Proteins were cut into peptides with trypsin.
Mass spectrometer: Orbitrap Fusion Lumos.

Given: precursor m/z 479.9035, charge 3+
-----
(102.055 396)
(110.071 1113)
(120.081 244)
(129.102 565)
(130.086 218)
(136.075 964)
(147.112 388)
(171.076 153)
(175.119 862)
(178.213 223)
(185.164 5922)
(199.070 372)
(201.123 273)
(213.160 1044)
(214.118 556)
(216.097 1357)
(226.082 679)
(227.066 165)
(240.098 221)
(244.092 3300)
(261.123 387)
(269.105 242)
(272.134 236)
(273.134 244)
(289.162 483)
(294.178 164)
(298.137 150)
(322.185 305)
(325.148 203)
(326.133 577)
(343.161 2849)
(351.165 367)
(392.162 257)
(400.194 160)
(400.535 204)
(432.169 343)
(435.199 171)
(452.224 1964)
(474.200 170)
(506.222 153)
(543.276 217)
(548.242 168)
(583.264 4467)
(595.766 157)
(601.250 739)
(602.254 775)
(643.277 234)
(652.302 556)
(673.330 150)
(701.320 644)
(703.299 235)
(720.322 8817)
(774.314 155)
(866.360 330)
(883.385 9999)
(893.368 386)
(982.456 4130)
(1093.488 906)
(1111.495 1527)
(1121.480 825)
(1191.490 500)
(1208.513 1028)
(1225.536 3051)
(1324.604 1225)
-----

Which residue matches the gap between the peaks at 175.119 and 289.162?
Delta = 114.043; match: asparagine (N) (residue mass 114.043).

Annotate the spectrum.
y1 175.119
y2 289.162
y3 452.224
y4 583.264
y5 720.322
y6 883.385
y7 982.456
y8 1111.495
y9 1225.536
y10 1324.604
b2 213.160
y2-NH3 272.134
y3-NH3 435.199
y5-NH3 703.299
y6-NH3 866.360
y8-H2O 1093.488
y9-NH3 1208.513
a2 185.164
int VN 214.118
int NE-CO 216.097
int NE-H2O 226.082
int NE 244.092
int HM 269.105
int VNE-H2O 325.148
int VNE 343.161
int VYH 400.194
int YHM 432.169
int NEVY 506.222
Imm-E 102.055
Imm-H 110.071
Imm-Y 136.075

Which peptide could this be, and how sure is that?
#1 LVNEVYHMYNR | 99%